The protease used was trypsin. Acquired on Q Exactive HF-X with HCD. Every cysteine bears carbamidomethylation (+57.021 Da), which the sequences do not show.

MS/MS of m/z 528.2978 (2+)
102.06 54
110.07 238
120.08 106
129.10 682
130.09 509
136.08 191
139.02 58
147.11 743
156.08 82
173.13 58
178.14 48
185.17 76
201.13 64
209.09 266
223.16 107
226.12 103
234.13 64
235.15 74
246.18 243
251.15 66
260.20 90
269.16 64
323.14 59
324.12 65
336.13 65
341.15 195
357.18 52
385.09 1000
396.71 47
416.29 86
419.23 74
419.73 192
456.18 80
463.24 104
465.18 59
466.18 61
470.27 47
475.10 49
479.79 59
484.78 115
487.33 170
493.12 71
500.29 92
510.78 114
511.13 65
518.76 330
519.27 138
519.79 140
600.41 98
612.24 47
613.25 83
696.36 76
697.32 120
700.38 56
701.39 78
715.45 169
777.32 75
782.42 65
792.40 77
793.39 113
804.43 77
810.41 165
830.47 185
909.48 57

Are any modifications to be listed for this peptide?
Yes, modified as follows: ammonia loss on N1.

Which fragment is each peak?
147.11 is y1 +K | 246.18 is y2 +V | 416.29 is y4 +GI | 487.33 is y5 +A | 600.41 is y6 +I | 715.45 is y7 +D | 830.47 is y8 +D | 479.79 is y9 2+ +K | 226.12 is b2 +N(-17.03)K | 341.15 is b3 +D | 456.18 is b4 +D | 697.32 is b7 +IAG | 810.41 is b8 +I | 909.48 is b9 +V | 129.10 is y1-H2O | 130.09 is y1-NH3 | 209.09 is b2-NH3 | 323.14 is b3-H2O | 324.12 is b3-NH3 | 792.40 is b8-H2O | 793.39 is b8-NH3 | 782.42 is a8 | 519.79 is prec-NH3 2+ | 357.18 is internal-DIAG

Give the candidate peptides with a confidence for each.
{"N(-17.03)KDDIAGIVK": "90%"}

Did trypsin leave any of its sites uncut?
1, located after K2.

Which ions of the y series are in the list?
y1, y2, y4, y5, y6, y7, y8 and y9.

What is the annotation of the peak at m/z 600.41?
m/z 600.41 is y6: the last 6 residues (IAGIVK), charge 1+.

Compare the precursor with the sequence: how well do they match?
Theoretical m/z 528.2902; mass error +14.4 ppm.